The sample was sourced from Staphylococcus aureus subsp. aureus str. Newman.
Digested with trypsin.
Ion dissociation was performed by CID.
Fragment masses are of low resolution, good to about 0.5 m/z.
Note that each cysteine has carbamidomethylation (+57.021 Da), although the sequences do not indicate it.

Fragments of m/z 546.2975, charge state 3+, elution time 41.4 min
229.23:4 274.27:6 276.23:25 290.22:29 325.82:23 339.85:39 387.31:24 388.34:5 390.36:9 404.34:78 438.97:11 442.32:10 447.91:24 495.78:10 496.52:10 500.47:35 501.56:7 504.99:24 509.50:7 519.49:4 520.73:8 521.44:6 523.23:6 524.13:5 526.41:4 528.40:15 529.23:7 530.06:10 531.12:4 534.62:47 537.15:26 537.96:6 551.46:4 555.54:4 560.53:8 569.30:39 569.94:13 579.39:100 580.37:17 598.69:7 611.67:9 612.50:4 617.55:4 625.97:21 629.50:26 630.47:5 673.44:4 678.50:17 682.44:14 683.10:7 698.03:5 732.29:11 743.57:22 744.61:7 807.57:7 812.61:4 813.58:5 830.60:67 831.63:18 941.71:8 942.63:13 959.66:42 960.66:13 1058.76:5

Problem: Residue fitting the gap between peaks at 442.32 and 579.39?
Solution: A residue mass of 137.06, that of histidine (H), matches the observed gap of 137.07.

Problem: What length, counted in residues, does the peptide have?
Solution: 14 residues long.

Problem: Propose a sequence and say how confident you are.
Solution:
1. GRVEHVESNEILVR (99%)

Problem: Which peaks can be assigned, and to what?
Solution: y2 +VR = 274.27, y3 +L = 387.31, y4 +I = 500.47, y5 +E = 629.50, y6 +N = 743.57, y7 +S = 830.60, y8 +E = 959.66, y9 +V = 1058.76, y9²⁺ = 530.06, b4 = 442.32, b5 +H = 579.39, b5²⁺ = 290.22, b6 +V = 678.50, b6²⁺ = 339.85, b7 +E = 807.57, b7²⁺ = 404.34, b8²⁺ +S = 447.91, b9²⁺ +N = 504.99, b10²⁺ +E = 569.30, b11²⁺ +I = 625.97, b12²⁺ +L = 682.44, b13²⁺ +V = 732.29, y7-H2O = 812.61, y7-NH3 = 813.58, y8-NH3 = 942.63, b8-H2O²⁺ = 438.97, b12-H2O²⁺ = 673.44, a5 = 551.46, y3 iso1 = 388.34, y4 iso1 = 501.56, b5 iso1 = 580.37, y5 iso1 = 630.47, y6 iso1 = 744.61, y7 iso1 = 831.63, y8 iso1 = 960.66

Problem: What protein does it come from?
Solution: DNA-directed RNA polymerase subunit beta (rpoB, A6QEJ4), residues 679 to 692.

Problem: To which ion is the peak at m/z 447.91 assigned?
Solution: The identity of the m/z 447.91 peak is b8²⁺: the first 8 residues (GRVEHVES), charge 2+.

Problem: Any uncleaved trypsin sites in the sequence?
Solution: 1, namely after R2.